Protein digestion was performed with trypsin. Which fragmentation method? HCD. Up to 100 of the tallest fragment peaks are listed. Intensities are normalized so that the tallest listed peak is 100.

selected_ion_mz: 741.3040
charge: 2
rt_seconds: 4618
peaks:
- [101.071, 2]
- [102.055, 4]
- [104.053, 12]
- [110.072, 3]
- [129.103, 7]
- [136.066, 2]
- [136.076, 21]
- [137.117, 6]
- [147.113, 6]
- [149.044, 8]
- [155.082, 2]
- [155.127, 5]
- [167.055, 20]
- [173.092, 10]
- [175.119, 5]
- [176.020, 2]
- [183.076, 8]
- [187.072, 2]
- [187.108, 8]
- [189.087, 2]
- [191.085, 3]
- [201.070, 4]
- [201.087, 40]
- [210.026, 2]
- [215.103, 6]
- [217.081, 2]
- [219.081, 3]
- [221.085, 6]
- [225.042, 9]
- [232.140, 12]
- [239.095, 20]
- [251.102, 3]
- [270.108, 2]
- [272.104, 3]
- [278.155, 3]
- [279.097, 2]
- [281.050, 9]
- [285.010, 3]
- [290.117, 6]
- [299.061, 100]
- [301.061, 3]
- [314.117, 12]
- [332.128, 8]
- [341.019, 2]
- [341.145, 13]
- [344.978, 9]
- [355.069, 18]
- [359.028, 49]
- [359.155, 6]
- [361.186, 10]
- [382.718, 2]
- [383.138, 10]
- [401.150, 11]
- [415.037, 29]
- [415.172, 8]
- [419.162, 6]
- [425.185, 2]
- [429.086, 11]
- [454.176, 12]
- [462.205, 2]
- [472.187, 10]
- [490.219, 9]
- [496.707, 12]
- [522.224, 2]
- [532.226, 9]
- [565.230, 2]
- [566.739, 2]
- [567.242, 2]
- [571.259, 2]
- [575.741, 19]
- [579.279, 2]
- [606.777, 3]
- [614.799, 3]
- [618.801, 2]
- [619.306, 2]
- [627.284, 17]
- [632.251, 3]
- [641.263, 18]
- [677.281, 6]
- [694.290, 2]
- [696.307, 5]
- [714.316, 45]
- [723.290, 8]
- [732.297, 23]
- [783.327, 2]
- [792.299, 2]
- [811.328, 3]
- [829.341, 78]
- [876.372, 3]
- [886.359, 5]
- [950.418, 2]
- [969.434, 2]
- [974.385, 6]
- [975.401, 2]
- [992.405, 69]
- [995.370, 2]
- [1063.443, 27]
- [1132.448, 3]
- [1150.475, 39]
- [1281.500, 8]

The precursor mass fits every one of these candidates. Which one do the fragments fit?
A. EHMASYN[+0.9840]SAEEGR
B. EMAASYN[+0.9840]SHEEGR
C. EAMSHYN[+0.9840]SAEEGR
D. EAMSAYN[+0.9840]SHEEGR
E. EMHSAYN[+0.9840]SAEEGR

EAMSAYN[+0.9840]SHEEGR (D). The b and y ions that match come to 4 for A, 13 for B, 13 for C, 17 for D and 4 for E.

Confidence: near certain
Ion assignments:
| m/z | ion |
|---|---|
| 102.06 | a1 |
| 104.05 | imm(M) |
| 110.07 | imm(H) |
| 136.08 | imm(Y) |
| 173.09 | a2 |
| 175.12 | y1 |
| 183.08 | b2-H2O |
| 187.07 | internal EG |
| 191.09 | internal MS-CO |
| 201.07 | internal MS-H2O |
| 201.09 | b2 |
| 219.08 | internal MS |
| 232.14 | y2 |
| 251.10 | internal YN[+0.9840]-CO |
| 272.10 | internal AMS-H2O |
| 279.10 | internal YN[+0.9840] |
| 290.12 | internal AMS |
| 314.12 | b3-H2O |
| 332.13 | b3 |
| 361.19 | y3 |
| 401.15 | b4-H2O |
| 415.17 | y7^2 |
| 419.16 | b4 |
| 472.19 | b5-H2O |
| 496.71 | y8^2 |
| 532.23 | y9^2 |
| 566.74 | y10-H2O^2 |
| 567.24 | y10-H2O^2 13C |
| 575.74 | y10^2 |
| 627.28 | y5 |
| 632.25 | y11-H2O^2 |
| 641.26 | y11^2 |
| 696.31 | y6-H2O |
| 714.32 | y6 |
| 732.30 | precursor-H2O^2 |
| 811.33 | y7-H2O |
| 829.34 | y7 |
| 992.41 | y8 |
| 1063.44 | y9 |
| 1150.48 | y10 |